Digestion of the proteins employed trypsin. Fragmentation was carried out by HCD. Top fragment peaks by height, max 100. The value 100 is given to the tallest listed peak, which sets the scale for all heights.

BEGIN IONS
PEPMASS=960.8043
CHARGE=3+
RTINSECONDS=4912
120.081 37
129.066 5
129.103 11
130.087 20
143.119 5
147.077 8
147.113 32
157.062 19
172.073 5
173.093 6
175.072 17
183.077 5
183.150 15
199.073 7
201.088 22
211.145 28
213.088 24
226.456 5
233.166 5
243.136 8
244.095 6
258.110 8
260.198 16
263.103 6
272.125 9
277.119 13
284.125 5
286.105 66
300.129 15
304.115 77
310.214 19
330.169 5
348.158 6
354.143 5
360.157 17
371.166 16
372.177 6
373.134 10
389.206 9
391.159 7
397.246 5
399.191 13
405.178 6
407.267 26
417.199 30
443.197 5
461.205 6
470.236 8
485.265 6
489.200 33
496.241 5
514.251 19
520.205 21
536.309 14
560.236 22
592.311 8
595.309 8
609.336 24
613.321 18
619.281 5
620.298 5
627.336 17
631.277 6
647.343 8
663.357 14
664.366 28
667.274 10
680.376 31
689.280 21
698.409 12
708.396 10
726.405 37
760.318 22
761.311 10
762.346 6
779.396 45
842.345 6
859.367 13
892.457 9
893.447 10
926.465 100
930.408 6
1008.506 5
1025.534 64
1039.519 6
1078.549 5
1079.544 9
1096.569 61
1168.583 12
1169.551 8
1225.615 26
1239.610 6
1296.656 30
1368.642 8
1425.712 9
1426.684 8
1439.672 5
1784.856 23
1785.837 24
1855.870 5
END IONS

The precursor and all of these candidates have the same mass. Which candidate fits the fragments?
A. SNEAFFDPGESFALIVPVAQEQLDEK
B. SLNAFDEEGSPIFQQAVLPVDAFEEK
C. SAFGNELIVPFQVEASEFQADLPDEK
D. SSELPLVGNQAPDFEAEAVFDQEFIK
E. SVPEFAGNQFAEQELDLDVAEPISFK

D (SSELPLVGNQAPDFEAEAVFDQEFIK).

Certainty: 99%
Assignments: 147.113 is y1 | 260.198 is y2 | 407.267 is y3 | 536.309 is y4 | 664.366 is y5 | 779.396 is y6 | 926.465 is y7 | 1225.615 is y10 | 1296.656 is y11 | 175.072 is b2 | 304.115 is b3 | 417.199 is b4 | 514.251 is b5 | 627.336 is b6 | 726.405 is b7 | 1025.534 is b10 | 1096.569 is b11 | 1855.870 is b18 | 129.103 is y1-18 | 130.087 is y1-17 | 647.343 is y5-17 | 157.062 is b2-18 | 286.105 is b3-18 | 399.191 is b4-18 | 496.241 is b5-18 | 708.396 is b7-18 | 1008.506 is b10-17 | 1078.549 is b11-18 | 1079.544 is b11-17 | 147.077 is a2 | 389.206 is a4 | 698.409 is a7 | 172.073 is int. GN | 173.093 is int. EA-28 | 183.077 is int. EA-18 | 183.150 is int. LP-28 | 201.088 is int. EA | 211.145 is int. LP | 213.088 is int. PD | 243.136 is int. EL | 244.095 is int. DQ | 258.110 is int. QE | 263.103 is int. DF | 272.125 is int. AEA | 277.119 is int. FE | 284.125 is int. APD | 300.129 is int. GNQ | 310.214 is int. PLV | 330.169 is int. SEL | 348.158 is int. FEA | 360.157 is int. PDF | 371.166 is int. GNQA | 373.134 is int. DQE | 405.178 is int. QEF | 489.200 is int. PDFE | 520.205 is int. FDQE | 560.236 is int. PDFEA | 609.336 is int. PLVGNQ | 689.280 is int. PDFEAE | 120.081 is immonium F